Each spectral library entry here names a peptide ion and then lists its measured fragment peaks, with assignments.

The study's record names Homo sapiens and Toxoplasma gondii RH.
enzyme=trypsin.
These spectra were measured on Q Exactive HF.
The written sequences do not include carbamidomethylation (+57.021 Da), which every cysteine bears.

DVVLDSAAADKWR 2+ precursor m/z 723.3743
120.081 [2]
129.103 [1]
136.076 [3]
175.119 [3] y1
185.165 [1]
187.108 [6] a2
199.181 [1]
210.026 [1]
215.103 [9] b2
233.165 [3]
258.146 [1]
261.160 [2]
276.156 [1]
304.163 [5]
314.172 [8] b3
328.188 [2] int(VLD)
361.199 [2] y2
413.219 [1]
421.255 [1]
431.230 [2]
452.735 [3] y8(2+)
487.753 [3]
489.296 [11] y3
501.241 [1] y9-H2O(2+)
504.270 [2]
510.250 [4] y9(2+)
566.793 [5] y10(2+)
582.252 [6]
587.294 [2] y4-NH3
604.323 [5] y4
616.327 [5] y11(2+)
633.313 [2]
658.314 [2]
671.348 [3]
675.359 [10] y5
683.315 [1]
689.366 [1]
697.283 [3]
729.372 [1] y6-NH3
746.398 [21] y6
792.353 [1]
796.374 [7]
799.423 [3] y7-H2O
813.442 [7]
817.433 [20] y7
826.321 [2]
836.423 [3]
845.409 [2]
883.344 [35]
887.439 [3] y8-NH3
904.465 [55] y8
974.502 [17]
987.529 [4]
996.427 [10]
1001.474 [11] y9-H2O
1019.491 [100] y9
1083.463 [19]
1114.563 [7] y10-H2O
1132.578 [83] y10
1184.508 [32]
1231.649 [24] y11
Match probability: 0.99

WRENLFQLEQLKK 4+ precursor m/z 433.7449
120.081 [24] immonium F
129.103 [14] y1-H2O
130.087 [4] y1-NH3
147.113 [8] y1
159.092 [3] immonium W
170.060 [6]
175.120 [6]
197.129 [7]
225.123 [3]
242.187 [4] int(LK)
250.166 [4] y4-NH3(2+)
258.112 [5]
275.208 [9] y2
276.135 [4] int(FQ)
285.127 [3] b4-NH3(2+)
319.161 [4]
326.162 [5] b2-NH3
327.671 [9]
336.184 [7]
343.188 [4] b2
353.182 [3] int(QLE-H2O)
354.166 [6]
371.193 [13] int(QLE)
388.294 [7] y3
392.694 [3]
401.207 [9]
411.705 [4]
414.235 [7]
455.204 [9] b3-NH3
469.269 [5]
472.226 [11] b3
481.238 [9]
487.321 [7]
495.254 [7]
499.327 [12] y4-NH3
513.277 [12] int(RENL)
516.349 [8] y4
541.260 [6]
549.307 [5]
558.277 [18] a4
569.248 [22] b4-NH3
572.256 [4]
586.274 [100] b4
594.330 [6]
598.357 [16]
603.360 [6]
610.352 [5]
615.382 [11]
621.337 [17]
627.381 [15] y5-H2O
645.397 [37] y5
654.337 [7]
660.347 [9]
671.363 [90] a5
682.329 [26] b5-NH3
685.341 [11]
699.357 [70] b5
758.476 [44] y6
771.475 [15]
788.413 [8]
818.431 [12] a6
829.398 [12] b6-NH3
846.421 [13] b6
869.507 [21] y7-NH3
Match probability: 0.99

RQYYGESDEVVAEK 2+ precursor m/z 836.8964
147.113 [2] y1
201.124 [2]
258.145 [3] y2-H2O
276.156 [2] y2
347.194 [7] y3
432.258 [2]
446.261 [5] y4
500.214 [2] b8(2+)
561.302 [4]
564.735 [6] b9(2+)
611.295 [4] b4
614.266 [3] b10(2+)
677.360 [2]
682.826 [2]
690.339 [1]
736.378 [2]
747.365 [19]
780.332 [2] b6-NH3
792.389 [2]
797.359 [12] b6
819.387 [2]
827.889 [5] parent-H2O(2+)
830.403 [11]
860.451 [2]
876.415 [2]
884.390 [5] b7
891.451 [2]
894.401 [9]
917.501 [2]
926.462 [2]
949.416 [2]
982.402 [4]
989.492 [2]
993.466 [8]
999.419 [37] b8
1057.466 [6]
1062.497 [3] y10
1080.498 [14]
1100.474 [9] a9
1111.441 [5] b9-NH3
1118.530 [6]
1128.462 [100] b9
1134.520 [2]
1144.498 [8]
1182.524 [2]
1191.564 [3]
1195.523 [5]
1199.537 [16] a10
1210.515 [7]
1227.531 [71] b10
1252.552 [16]
1281.598 [6]
1298.606 [36] a11
1309.580 [3] b11-NH3
1316.553 [7]
1320.616 [5]
1326.598 [29] b11
1369.638 [18] a12
1381.591 [14]
1397.634 [25] b12
1445.589 [5]
1498.667 [16] y13-H2O
1526.671 [21] b13
1543.703 [6]
Match probability: 0.99

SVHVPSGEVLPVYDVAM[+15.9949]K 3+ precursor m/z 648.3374
136.076 [5] immonium Y
171.113 [5]
289.161 [7]
324.167 [21] b3
423.236 [44] b4
463.278 [20]
469.736 [9] y8(2+)
470.232 [11]
475.218 [14] int(PVYD)
515.279 [5]
534.231 [7]
536.318 [5]
541.276 [5]
558.337 [5]
574.288 [8] int(PVYDV)
579.281 [9] y5
582.764 [9]
607.312 [6]
620.267 [5]
645.328 [10] int(PVYDVA)
663.358 [11]
678.348 [26] y6-CH4SO
680.374 [11]
690.315 [7]
700.416 [6]
705.363 [8]
728.359 [5]
733.387 [27]
742.345 [39] y6
750.382 [5]
757.457 [20]
759.392 [29]
761.354 [9]
765.378 [7]
767.363 [9]
775.356 [5]
777.418 [24] y7-CH4SO
779.444 [5]
783.326 [15]
793.384 [80] b8
828.496 [19]
834.436 [39]
841.409 [20] y7
847.422 [9]
864.457 [11] a9
874.469 [78] y8-CH4SO
879.474 [5]
892.454 [70] b9
898.448 [10]
908.440 [16]
910.533 [11]
922.480 [15]
925.548 [100]
930.395 [24]
933.496 [15]
938.466 [76] y8
958.510 [5]
1005.525 [16]
1012.581 [39]
1021.517 [8]
1082.519 [22]
1139.617 [36]
1164.512 [73]
1517.757 [21]
Match probability: 0.99

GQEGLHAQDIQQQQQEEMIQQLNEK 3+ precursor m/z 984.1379
226.119 [4]
240.098 [5]
257.124 [6] int(QQ)
261.156 [4]
340.159 [4]
368.157 [6]
387.138 [6]
390.199 [10] y3
468.252 [6]
486.269 [100]
497.208 [3]
502.160 [15]
503.280 [12] y4
528.211 [4]
531.218 [4]
573.200 [8]
582.315 [4]
594.305 [7]
599.353 [14]
614.320 [10] y5-NH3
622.295 [19] b6
631.340 [16] y5
656.238 [15]
670.388 [8]
693.330 [11] b7
699.030 [6]
702.381 [9]
709.340 [5]
724.357 [7]
742.384 [24] y6-NH3
759.402 [35] y6
764.359 [6]
784.421 [25]
788.488 [14]
800.387 [11]
802.304 [14]
821.391 [16] b8
828.359 [7]
847.434 [12]
853.416 [9]
855.478 [31]
868.411 [10]
872.482 [21] y7
876.922 [12]
885.431 [52]
901.407 [11] b16-NH3(2+)
915.404 [13]
936.418 [72] b9
957.462 [10]
965.433 [23] b17-H2O(2+)
968.551 [19]
1003.530 [35] y8
1049.500 [98] b10
1096.621 [15]
1100.466 [18]
1121.446 [16]
1132.563 [24] y9
1171.516 [23]
1177.558 [78] b11
1197.659 [31]
1249.531 [23]
1261.605 [64] y10
1284.590 [24]
1389.682 [42] y11
Match probability: 0.99